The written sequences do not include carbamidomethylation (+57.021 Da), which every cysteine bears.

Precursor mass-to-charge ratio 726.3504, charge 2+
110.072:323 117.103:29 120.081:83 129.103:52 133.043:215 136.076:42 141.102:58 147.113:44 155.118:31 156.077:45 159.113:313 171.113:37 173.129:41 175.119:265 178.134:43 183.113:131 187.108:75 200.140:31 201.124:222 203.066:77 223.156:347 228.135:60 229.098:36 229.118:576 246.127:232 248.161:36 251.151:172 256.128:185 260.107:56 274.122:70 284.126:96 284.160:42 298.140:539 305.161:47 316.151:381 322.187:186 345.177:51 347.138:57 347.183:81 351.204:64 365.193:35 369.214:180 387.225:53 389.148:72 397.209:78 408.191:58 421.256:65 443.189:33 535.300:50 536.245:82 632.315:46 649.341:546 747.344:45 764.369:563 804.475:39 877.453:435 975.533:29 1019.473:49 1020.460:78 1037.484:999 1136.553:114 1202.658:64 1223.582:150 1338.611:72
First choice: LDSVCIDNNVFR
Probability: 0.99
Mods: only the fixed ones
Calculated mass: 1450.6875 Da
Cleavages seen: 11 of 11
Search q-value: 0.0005
Observed mass: 1450.686 Da
Interpreted peaks:
110.072 323 ?
117.103 29 ?
120.081 83 imm. F
129.103 52 ?
133.043 215 imm. C(cam)
136.076 42 ?
141.102 58 ?
147.113 44 ?
155.118 31 ?
156.077 45 ?
159.113 313 internal-SV-CO
171.113 37 ?
173.129 41 ?
175.119 265 y1
178.134 43 ?
183.113 131 ?
187.108 75 internal-SV
200.140 31 ?
201.124 222 a2
203.066 77 internal-DS
223.156 347 ?
228.135 60 ?
229.098 36 ?
229.118 576 b2
246.127 232 internal-CI-CO
248.161 36 ?
251.151 172 ?
256.128 185 ?
260.107 56 internal-VC
274.122 70 internal-CI
284.126 96 ?
284.160 42 ?
298.140 539 b3-H2O
305.161 47 y2-NH3
316.151 381 b3
322.187 186 y2
345.177 51 ?
347.138 57 internal-SVC
347.183 81 ?
351.204 64 ?
365.193 35 ?
369.214 180 ?
387.225 53 ?
389.148 72 internal-CID
397.209 78 b4-H2O
408.191 58 ?
421.256 65 y3
443.189 33 internal-DNNV
535.300 50 y4
536.245 82 ?
632.315 46 y5-NH3
649.341 546 y5
747.344 45 y6-NH3
764.369 563 y6
804.475 39 ?
877.453 435 y7
975.533 29 ?
1019.473 49 y8-H2O
1020.460 78 y8-NH3
1037.484 999 y8
1136.553 114 y9
1202.658 64 ?
1223.582 150 y10
1338.611 72 y11

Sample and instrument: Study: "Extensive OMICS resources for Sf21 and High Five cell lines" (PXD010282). The study's record names Spodoptera frugiperda and Trichoplusia ni. Proteins were proteolysed with trypsin. The peak lists were processed by MaxQuant, which moves fragments of known charge to their 1+ m/z.